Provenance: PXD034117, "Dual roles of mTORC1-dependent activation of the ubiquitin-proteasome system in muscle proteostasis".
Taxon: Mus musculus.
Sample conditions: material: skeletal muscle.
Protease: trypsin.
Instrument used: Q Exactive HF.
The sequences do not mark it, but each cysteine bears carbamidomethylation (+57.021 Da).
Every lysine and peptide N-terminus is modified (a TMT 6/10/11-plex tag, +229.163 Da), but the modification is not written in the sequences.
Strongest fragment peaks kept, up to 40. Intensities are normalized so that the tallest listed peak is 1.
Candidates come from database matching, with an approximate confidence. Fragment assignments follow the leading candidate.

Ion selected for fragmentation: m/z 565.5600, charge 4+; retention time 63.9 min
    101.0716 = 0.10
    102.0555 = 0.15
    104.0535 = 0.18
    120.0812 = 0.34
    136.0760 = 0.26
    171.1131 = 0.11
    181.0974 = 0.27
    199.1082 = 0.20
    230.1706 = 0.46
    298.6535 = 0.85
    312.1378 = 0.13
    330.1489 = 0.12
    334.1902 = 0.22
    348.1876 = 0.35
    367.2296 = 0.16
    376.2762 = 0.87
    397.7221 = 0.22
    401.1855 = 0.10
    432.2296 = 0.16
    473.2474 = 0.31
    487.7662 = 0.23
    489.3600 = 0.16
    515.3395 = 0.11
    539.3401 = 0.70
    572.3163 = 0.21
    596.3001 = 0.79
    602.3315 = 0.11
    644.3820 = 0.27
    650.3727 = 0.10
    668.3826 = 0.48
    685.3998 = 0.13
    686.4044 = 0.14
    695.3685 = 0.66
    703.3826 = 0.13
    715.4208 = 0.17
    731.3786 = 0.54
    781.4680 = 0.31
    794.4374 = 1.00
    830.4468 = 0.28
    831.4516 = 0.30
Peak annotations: 101.0716 [Imm-Q], 102.0555 [Imm-E], 104.0535 [Imm-M], 136.0760 [Imm-Y], 171.1131 [internal-PT-CO], 181.0974 [internal-PT-H2O], 199.1082 [internal-PT], 230.1706 [intact tag], 298.6535 [b3^2+], 312.1378 [internal-PTM-H2O], 330.1489 [internal-PTM], 348.1876 [b4^2+], 367.2296 [b1], 376.2762 [y1], 397.7221 [b5^2+], 401.1855 [internal-PTMA], 487.7662 [b7-H2O^2+], 539.3401 [y2], 596.3001 [b3], 650.3727 [y3-H2O], 668.3826 [y3], 695.3685 [b4], 731.3786 [b12-NH3^2+], 781.4680 [y4], 794.4374 [b5]
Possible identities:
  HNDVVPTMAQGVLEYK [65%]
  HNDVVPTMAQGVIEYK [25%]